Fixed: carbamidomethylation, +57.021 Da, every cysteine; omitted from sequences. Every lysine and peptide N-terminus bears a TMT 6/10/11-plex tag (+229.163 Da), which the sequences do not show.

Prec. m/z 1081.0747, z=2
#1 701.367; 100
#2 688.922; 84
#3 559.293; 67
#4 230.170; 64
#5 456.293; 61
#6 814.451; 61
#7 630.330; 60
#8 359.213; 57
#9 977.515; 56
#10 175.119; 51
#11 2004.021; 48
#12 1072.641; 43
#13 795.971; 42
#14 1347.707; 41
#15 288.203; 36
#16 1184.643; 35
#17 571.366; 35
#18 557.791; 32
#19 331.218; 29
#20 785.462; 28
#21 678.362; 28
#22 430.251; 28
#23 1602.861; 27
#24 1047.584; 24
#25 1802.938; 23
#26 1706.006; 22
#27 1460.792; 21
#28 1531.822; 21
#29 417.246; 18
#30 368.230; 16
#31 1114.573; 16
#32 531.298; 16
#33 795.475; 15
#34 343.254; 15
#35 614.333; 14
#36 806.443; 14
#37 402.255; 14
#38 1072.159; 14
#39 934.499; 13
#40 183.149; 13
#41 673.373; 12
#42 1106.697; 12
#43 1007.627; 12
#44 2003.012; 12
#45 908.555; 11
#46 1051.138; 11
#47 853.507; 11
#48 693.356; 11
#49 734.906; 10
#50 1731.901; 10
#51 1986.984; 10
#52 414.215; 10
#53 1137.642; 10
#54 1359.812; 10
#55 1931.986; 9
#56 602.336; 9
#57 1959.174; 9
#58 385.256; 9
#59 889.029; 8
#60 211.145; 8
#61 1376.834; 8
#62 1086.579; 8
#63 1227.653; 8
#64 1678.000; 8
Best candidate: EAEAAIYHLQLFEELR (99%)
Elemental formula: C96[13C]4H154N23[15N]O29 | Monoisotopic mass: 2160.1418 Da | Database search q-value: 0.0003 | Protein match: Pyruvate kinase PKM (PKM, P14618) | Neutral mass: 2160.135 Da | Stretches of unproven order: F12-E13
Fragment ions:
- y1, 175.119
- y2, 288.203
- y3, 417.246
- y5, 693.356
- y6, 806.443
- y7, 934.499
- y8, 1047.584
- y9, 1184.643
- y10, 1347.707
- y11, 1460.792
- y12, 1531.822
- y13, 1602.861
- y14, 1731.901
- y15, 1802.938
- b1, 359.213
- b2, 430.251
- b3, 559.293
- b4, 630.330
- b5, 701.367
- b6, 814.451
- b7, 977.515
- b8, 1114.573
- b8++, 557.791
- b9, 1227.653
- b9++, 614.333
- b10++, 678.362
- b11++, 734.906
- a1, 331.218
- a2, 402.255
- a3, 531.298
- a4, 602.336
- a5, 673.373
- a8, 1086.579
- IYH internal, 414.215
- tag ion, 230.170

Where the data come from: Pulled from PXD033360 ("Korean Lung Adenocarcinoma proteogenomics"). The biological material was derived from Homo sapiens. Sample conditions: material: lung tissue; clinical group: never-smoker lung adenocarcinoma without EGFR or ALK alteration; extract: tryptic peptides, high-pH reversed-phase fraction, global proteome; fraction: 8. Digest: trypsin. The peptide ions were fragmented by HCD; the mass spectrometer was Q Exactive.